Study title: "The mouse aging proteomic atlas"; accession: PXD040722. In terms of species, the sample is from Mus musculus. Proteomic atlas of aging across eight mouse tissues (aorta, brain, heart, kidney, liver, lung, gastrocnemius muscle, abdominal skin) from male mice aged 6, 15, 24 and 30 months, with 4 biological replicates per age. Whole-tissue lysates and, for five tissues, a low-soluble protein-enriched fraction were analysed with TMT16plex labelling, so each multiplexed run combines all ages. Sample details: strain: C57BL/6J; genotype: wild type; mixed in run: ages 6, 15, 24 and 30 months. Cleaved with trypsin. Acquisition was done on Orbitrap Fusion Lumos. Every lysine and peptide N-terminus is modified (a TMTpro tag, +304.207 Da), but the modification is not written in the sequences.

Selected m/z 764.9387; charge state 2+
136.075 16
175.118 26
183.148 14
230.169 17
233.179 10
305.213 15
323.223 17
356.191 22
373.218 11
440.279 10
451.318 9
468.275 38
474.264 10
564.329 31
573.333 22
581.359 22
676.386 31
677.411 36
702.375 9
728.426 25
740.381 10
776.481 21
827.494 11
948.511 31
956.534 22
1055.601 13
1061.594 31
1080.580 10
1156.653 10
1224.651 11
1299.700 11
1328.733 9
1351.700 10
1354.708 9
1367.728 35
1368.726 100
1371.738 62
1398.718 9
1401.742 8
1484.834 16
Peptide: YIFVEVTPTR
Confidence: 99%
Mods: only the fixed ones
Theoretical neutral mass: 1527.8622 Da
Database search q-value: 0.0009
From protein: Mitochondrial import inner membrane translocase subunit Tim21 (Timm21, Q8CCM6)
Protein positions: 223-232
Organism: Mus musculus
Peak assignments: y1 +R 175.118 | y3 +PT 373.218 | y4 +T 474.264 | y5 +V 573.333 | y6 +E 702.375 | y8 +FV 948.511 | y9 +I 1061.594 | b1 +Y 468.275 | b2 +I 581.359 | b3 +F 728.426 | b4 +V 827.494 | b5 +E 956.534 | b6 +V 1055.601 | b7 +T 1156.653 | y3-NH3 356.191 | a1 440.279 | imm. Y 136.075 | whole tag 305.213